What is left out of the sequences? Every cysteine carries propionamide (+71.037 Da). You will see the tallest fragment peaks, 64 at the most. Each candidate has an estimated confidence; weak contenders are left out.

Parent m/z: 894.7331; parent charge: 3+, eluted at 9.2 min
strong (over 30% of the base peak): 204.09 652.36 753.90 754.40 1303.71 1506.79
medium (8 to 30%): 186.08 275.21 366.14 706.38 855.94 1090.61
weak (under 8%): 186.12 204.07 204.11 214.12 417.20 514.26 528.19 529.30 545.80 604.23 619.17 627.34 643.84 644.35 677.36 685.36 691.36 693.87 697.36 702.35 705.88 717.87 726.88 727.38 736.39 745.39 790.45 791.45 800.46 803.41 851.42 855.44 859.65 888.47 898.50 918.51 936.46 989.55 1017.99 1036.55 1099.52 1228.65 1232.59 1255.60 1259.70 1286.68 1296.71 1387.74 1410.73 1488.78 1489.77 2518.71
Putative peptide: N[Glycan:HexNAc2Hex6]VTAQICIDKK [90%]
Monoisotopic mass: 2681.1723 Da
Error: +1.9 ppm
Bond coverage: 6 of 10
From protein: Collagen alpha-1(VI) chain (COL6A1, P12109)
Species: Homo sapiens
Neutral mass: 2681.177 Da
Residues whose order the peaks leave open: N1-V2, C7-D9
Marked peaks:
m/z 275.21: y2
m/z 677.36: y5
m/z 790.45: y6
m/z 918.51: y7
m/z 989.55: y8
m/z 1090.61: y9
m/z 545.80: y9^2+
m/z 214.12: b2
m/z 514.26: b5
m/z 627.34: b6
m/z 186.12: a2
m/z 186.08: ox HexNAc-H2O
m/z 204.09: ox HexNAc
m/z 366.14: ox HexHexNAc
m/z 528.19: ox Hex2HexNAc
m/z 652.36: Y0^2+
m/z 753.90: Y1^2+
m/z 855.44: Y2^2+
m/z 936.46: Y3^2+
m/z 1303.71: Y0
m/z 1506.79: Y1
m/z 754.40: Y1^2+ isotope
m/z 855.94: Y2^2+ isotope

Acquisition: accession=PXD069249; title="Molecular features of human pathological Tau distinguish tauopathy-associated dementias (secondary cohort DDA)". The sample is from Homo sapiens. Experimental condition: material: brain tissue, Brodmann area 39; extract: sarkosyl-insoluble fraction; clinical group: progressive supranuclear palsy. Proteolytic enzyme: trypsin. Note that the data were acquired on Q Exactive HF with HCD fragmentation.